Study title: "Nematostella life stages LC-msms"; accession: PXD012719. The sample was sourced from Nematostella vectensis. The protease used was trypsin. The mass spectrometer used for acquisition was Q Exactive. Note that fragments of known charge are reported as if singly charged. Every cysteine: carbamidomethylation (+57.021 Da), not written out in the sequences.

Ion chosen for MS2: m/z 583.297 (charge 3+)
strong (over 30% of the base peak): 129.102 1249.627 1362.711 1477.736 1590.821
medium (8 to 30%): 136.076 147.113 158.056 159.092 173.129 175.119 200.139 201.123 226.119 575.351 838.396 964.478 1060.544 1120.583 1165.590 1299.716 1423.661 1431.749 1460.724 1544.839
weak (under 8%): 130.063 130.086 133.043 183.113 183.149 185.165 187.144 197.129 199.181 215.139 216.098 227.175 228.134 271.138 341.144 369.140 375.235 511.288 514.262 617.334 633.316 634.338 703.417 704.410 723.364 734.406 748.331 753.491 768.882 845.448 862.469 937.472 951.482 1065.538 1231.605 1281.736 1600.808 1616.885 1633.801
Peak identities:
- y1 +R, 175.119
- y5, 617.334
- y8 +PSY, 964.478
- y9 +R, 1120.583
- y10 +E, 1249.627
- y11 +I, 1362.711
- y12 +D, 1477.736
- y13 +L, 1590.821
- b1 +(+43.01)-N, 158.056
- b2 +L, 271.138
- y10-H2O, 1231.605
- b3-NH3, 369.140
- a1, 130.063
- internal NL-CO, 200.139
- internal TN, 216.098
- internal NL, 228.134
- internal DIER, 514.262
- imm Y, 136.076
Candidates:
1) (+43.01)-NLDIERPSYTNLNR, 0.80